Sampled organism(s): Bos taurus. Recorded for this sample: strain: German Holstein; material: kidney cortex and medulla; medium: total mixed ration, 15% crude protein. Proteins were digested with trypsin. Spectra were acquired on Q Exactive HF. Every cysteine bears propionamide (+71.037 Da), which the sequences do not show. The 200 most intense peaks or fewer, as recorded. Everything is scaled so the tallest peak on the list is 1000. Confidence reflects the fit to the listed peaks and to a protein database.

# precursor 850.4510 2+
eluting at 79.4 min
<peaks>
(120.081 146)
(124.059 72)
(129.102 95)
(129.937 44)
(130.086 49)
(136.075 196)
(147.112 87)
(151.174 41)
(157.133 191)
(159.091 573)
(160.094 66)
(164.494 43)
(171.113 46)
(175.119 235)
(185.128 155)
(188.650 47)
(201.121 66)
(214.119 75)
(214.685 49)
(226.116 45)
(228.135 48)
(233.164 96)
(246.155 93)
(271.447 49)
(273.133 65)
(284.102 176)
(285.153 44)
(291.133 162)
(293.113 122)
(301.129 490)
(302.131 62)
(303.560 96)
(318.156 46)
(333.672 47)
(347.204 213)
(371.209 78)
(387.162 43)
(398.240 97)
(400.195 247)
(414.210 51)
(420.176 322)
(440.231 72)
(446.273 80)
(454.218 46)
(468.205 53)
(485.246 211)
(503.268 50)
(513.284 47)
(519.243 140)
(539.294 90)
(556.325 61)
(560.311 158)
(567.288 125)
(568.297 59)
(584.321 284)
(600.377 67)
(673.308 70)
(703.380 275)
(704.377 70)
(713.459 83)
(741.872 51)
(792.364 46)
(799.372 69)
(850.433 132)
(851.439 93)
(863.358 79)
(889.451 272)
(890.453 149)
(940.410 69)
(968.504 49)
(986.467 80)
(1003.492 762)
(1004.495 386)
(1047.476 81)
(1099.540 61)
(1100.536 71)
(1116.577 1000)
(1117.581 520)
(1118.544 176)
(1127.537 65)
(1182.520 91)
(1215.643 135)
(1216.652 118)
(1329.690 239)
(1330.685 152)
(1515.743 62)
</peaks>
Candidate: AIWNVINWE[+14.0157]NVTAR
Est. probability: 90%
PTMs: methylation on E9; Calculated monoisotopic mass: 1698.8842 Da; Precursor error: +1.9 ppm; Protein: Superoxide dismutase [Mn], mitochondrial (SOD2, P41976); Protein positions: 203-216; Organism: Bos taurus; Residues whose order the peaks leave open: A1-I2
Fragment ions: a2 (157.133); Imm-W (159.091); Imm-W isotope (160.094); y1 (175.119); b2 (185.128); int. VT (201.121); int. NV (214.119); int. IN (228.135); y2 (246.155); int. WN-CO (273.133); int. WN (301.129); int. WN isotope (302.131); y3 (347.204); b3 (371.209); int. WNV (400.195); int. IWN (414.210); y4 (446.273); b4 (485.246); int. IWNV (513.284); a5 (556.325); y5 (560.311); b5-NH3 (567.288); b5 (584.321); y6 (703.380); y6 isotope (704.377); y7 (889.451); y7 isotope (890.453); y8-NH3 (986.467); y8 (1003.492); y8 isotope (1004.495); y9-NH3 (1099.540); y9-NH3 isotope (1100.536); y9 (1116.577); y9 isotope (1117.581); y10 (1215.643); y10 isotope (1216.652); y11 (1329.690); y11 isotope (1330.685); y12 (1515.743)